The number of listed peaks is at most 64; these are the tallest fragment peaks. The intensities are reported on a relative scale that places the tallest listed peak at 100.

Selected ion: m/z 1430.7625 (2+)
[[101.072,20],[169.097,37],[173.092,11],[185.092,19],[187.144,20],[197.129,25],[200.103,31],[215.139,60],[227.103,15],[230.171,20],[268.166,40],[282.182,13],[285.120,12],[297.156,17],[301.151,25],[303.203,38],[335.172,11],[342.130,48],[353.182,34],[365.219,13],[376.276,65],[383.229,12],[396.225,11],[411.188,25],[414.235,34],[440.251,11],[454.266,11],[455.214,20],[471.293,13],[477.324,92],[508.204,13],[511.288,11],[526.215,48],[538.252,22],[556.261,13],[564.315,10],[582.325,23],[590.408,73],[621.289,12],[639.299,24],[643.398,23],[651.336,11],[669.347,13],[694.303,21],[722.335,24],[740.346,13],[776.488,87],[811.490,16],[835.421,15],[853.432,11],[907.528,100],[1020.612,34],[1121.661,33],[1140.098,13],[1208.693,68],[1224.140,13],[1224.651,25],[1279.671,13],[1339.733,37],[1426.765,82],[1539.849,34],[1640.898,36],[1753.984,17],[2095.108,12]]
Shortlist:
1) LTAQPAPSPEDLTLSMSTIMWLTK(tmt) (99%)
Chemical formula: C125[13C]4H211N28[15N]O39S2
Theoretical neutral mass: 2859.4965 Da
Precursor error: +4.9 ppm
Cleavages seen: 18 of 23
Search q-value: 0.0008
Protein: Murinoglobulin-1 (Mug1, P28665)
Position in protein: 1219-1242
Ions assigned: 101.072 Imm-Q; 169.097 int PA; 173.092 int TA; 185.092 int PS; 187.144 a2; 197.129 b2-H2O; 200.103 int AQ; 215.139 b2; 227.103 int PE; 230.171 intact tag; 268.166 b3-H2O; 297.156 int AQP; 301.151 int TAQ; 342.130 int PED; 353.182 int PAPS; 376.276 y1; 396.225 b4-H2O; 411.188 int PSPE; 414.235 b4; 455.214 int PEDL; 477.324 y2; 511.288 b5; 526.215 int PSPED; 556.261 int PEDLT; 564.315 b6-H2O; 582.325 b6; 590.408 y3; 639.299 int PSPEDL; 669.347 int PEDLTL; 776.488 y4; 907.528 y5; 1020.612 y6; 1121.661 y7; 1140.098 y18^2; 1208.693 y8; 1224.140 y20^2; 1224.651 y20^2+i; 1279.671 y21-NH3^2; 1339.733 y9; 1426.765 y10; 1539.849 y11; 1640.898 y12; 1753.984 y13; 2095.108 y16

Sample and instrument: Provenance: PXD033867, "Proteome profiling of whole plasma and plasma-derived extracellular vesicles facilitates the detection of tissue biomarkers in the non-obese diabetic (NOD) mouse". The sample was taken from Mus musculus. The sample: strain: NOD; fraction: HiRIEF fraction 01. Cleavage enzyme: trypsin. Note that the data were acquired on Q Exactive HF with HCD fragmentation.